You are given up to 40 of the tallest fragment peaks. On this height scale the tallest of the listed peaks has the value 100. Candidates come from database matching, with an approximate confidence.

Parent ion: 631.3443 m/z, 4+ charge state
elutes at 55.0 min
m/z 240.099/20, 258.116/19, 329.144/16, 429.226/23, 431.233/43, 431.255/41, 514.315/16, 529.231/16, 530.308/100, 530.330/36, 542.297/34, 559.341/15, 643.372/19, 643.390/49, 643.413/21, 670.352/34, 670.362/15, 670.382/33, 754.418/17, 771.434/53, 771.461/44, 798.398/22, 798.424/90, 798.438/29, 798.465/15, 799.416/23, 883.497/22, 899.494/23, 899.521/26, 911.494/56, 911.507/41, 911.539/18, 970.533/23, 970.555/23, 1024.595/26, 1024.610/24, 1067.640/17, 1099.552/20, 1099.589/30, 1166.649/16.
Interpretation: RQSGIQQLLAAEQEAQQIVNAAR
Confidence: almost certain, 99%
PTMs: none; Chemical formula: C105H180N36O36; Calculated monoisotopic mass: 2521.3361 Da; Mass error: +4.8 ppm; Explained intensity: 56%; Bond coverage: 14 of 22; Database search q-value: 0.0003; Order taken from the database: R1-G4, E12-Q13, N20-R23
Peak labels: {"y5": 530.308, "b7": 798.424, "y7": 771.434, "y6": 643.390, "y4": 431.233, "b8": 911.507, "b5": 542.297, "y12-NH3(2+)": 670.352, "y10": 1099.589, "b9": 1024.595, "b4": 429.226, "y8": 899.494, "y9": 970.533, "b7 isotope": 799.416, "y7-NH3": 754.418, "b11": 1166.649, "a5": 514.315, "AEQ internal": 329.144, "b6": 670.362}

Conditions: Organisms in this study: Arabidopsis thaliana and Zea mays. The study compares the proteomes of ER and Golgi membranes isolated by flotation centrifugation from etiolated maize coleoptiles and young Arabidopsis leaves, focusing on cell wall synthesis enzymes. Maize Golgi membranes were further separated by free-flow electrophoresis into fractions to examine how the proteins are distributed across them. Cleaved with trypsin. These spectra were measured on TripleTOF 5600.